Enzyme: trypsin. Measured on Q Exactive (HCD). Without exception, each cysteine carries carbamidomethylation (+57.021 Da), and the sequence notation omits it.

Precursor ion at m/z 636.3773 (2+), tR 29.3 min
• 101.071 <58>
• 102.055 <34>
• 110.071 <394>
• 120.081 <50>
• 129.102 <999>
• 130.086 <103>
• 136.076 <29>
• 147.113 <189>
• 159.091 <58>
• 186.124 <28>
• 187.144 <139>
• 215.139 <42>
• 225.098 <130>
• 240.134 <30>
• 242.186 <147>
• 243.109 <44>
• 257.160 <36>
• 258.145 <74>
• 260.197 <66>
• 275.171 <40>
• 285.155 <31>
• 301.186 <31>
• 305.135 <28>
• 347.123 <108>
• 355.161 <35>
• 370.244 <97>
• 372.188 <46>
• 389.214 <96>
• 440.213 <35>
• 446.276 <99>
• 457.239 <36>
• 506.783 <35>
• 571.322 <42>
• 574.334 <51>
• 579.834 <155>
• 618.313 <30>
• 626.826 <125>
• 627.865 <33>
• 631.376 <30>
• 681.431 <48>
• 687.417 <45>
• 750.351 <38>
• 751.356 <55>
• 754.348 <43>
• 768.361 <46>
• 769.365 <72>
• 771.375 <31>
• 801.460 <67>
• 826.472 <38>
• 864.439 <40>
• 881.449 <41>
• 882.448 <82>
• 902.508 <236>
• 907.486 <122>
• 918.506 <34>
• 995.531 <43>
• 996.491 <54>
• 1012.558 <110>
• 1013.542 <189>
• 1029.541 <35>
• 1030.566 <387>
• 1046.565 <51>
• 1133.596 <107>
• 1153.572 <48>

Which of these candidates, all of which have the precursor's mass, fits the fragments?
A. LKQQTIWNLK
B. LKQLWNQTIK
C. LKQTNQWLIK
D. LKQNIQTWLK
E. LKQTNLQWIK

E, which is LKQTNLQWIK.

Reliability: almost certain
Annotated peaks: 147.113 (y1) | 260.197 (y2) | 446.276 (y3) | 574.334 (y4) | 687.417 (y5) | 801.460 (y6) | 902.508 (y7) | 1030.566 (y8) | 579.834 (y9++) | 242.186 (b2) | 370.244 (b3) | 826.472 (b7) | 1012.558 (b8) | 506.783 (b8++) | 129.102 (y1-H2O) | 130.086 (y1-NH3) | 1013.542 (y8-NH3) | 571.322 (y9-NH3++) | 995.531 (b8-NH3) | 627.865 (precursor-NH3++) | 457.239 (internal QTNL) | 101.071 (immonium Q) | 159.091 (immonium W)